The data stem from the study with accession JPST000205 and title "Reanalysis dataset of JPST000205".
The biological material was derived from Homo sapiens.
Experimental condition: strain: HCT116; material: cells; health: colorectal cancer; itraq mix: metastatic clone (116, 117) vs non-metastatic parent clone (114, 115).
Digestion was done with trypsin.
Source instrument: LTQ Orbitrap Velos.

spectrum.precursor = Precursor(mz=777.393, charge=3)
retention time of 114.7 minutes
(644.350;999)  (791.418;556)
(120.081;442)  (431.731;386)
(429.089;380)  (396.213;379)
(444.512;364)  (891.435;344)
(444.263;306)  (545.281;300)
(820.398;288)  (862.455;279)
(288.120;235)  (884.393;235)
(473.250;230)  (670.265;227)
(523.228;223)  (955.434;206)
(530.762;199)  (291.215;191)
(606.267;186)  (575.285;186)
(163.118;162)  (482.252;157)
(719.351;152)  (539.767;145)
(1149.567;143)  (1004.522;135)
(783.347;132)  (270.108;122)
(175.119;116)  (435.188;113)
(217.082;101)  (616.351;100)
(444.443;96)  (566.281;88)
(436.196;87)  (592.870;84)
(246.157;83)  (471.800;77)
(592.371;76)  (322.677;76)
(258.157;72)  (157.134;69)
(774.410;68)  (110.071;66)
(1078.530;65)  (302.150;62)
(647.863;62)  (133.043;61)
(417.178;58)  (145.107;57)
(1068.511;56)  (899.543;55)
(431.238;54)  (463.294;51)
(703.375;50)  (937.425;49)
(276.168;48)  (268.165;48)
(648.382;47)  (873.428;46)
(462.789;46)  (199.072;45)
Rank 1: [iTRAQ4plex]-TQGNVFATDAILATLM[Oxidation]SC[Carbamidomethyl]TR
P(correct): 0.99
Runners-up: n/a
Molecular formula: C95[13C]3H164N27[15N]O33S2
Intensity explained: 59%
Source protein: Eukaryotic translation initiation factor 3 subunit D (EIF3D, O15371)
Position in protein: 241-260
Annotation:
* 120.081 = imm F
* 133.043 = imm C(cam)
* 175.119 = y1
* 199.072 = int TD-H2O
* 217.082 = int TD
* 246.157 = b1
* 258.157 = y2-H2O
* 270.108 = int ATD-H2O
* 276.168 = y2
* 288.120 = int ATD
* 431.238 = b3
* 435.188 = int FATD
* 436.196 = y3
* 523.228 = y4
* 545.281 = b4
* 606.267 = y5-CH4SO
* 616.351 = a5
* 644.350 = b5
* 670.265 = y5
* 719.351 = y6-CH4SO
* 783.347 = y6
* 791.418 = b6
* 820.398 = y7-CH4SO
* 862.455 = b7
* 884.393 = y7
* 891.435 = y8-CH4SO
* 937.425 = y8-H2O
* 955.434 = y8
* 1004.522 = y9-CH4SO
* 1068.511 = y9
* 1078.530 = b9
* 1149.567 = b10